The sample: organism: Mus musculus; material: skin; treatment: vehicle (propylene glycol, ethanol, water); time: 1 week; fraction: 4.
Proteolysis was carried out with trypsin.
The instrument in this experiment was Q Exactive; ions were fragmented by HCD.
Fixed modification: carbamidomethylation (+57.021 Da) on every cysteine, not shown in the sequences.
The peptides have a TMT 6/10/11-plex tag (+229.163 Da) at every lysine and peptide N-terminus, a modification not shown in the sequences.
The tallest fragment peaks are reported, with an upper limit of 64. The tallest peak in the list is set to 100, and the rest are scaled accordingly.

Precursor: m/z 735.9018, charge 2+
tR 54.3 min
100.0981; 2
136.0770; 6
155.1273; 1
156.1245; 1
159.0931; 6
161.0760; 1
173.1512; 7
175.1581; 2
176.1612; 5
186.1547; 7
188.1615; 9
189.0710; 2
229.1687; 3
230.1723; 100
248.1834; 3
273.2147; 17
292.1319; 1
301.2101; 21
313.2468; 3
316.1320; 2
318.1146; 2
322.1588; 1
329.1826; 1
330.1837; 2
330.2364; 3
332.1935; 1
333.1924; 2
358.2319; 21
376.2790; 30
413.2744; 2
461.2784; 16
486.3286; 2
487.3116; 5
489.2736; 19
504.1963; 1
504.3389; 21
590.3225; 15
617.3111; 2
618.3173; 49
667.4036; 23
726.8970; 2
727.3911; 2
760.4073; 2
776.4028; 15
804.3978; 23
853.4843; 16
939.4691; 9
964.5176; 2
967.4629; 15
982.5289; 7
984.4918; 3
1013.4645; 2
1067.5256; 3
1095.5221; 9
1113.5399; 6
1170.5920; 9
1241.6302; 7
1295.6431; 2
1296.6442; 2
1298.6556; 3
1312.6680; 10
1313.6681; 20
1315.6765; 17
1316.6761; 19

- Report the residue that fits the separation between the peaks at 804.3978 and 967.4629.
  The interval measures 163.0651 and matches tyrosine (Y), residue mass 163.0633.

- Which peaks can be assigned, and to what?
  376.2790,y1+ +K
504.3389,y2+ +Q
667.4036,y3+ +Y
853.4843,y4+ +W
982.5289,y5+ +E
1170.5920,y7+ +GM
301.2101,b1+ +A
358.2319,b2+ +G
489.2736,b3+ +M
618.3173,b4+ +E
804.3978,b5+ +W
967.4629,b6+ +Y
1095.5221,b7+ +Q
486.3286,y2-H2O+
487.3116,y2-NH3+
964.5176,y5-H2O+
273.2147,a1+
330.2364,a2+
461.2784,a3+
590.3225,a4+
776.4028,a5+
939.4691,a6+
1067.5256,a7+
726.8970,prec-H2O++
727.3911,prec-NH3++
161.0760,GM-CO internal
189.0710,GM internal
292.1319,YQ internal
316.1320,EW internal
318.1146,GME internal
504.1963,GMEW internal
136.0770,Imm-Y
159.0931,Imm-W
230.1723,cleaved tag

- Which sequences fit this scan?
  {"AGMEWYQK": "confident, 99%"}

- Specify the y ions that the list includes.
  y1, y2, y3, y4, y5 and y7.

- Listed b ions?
  b1, b2, b3, b4, b5, b6 and b7.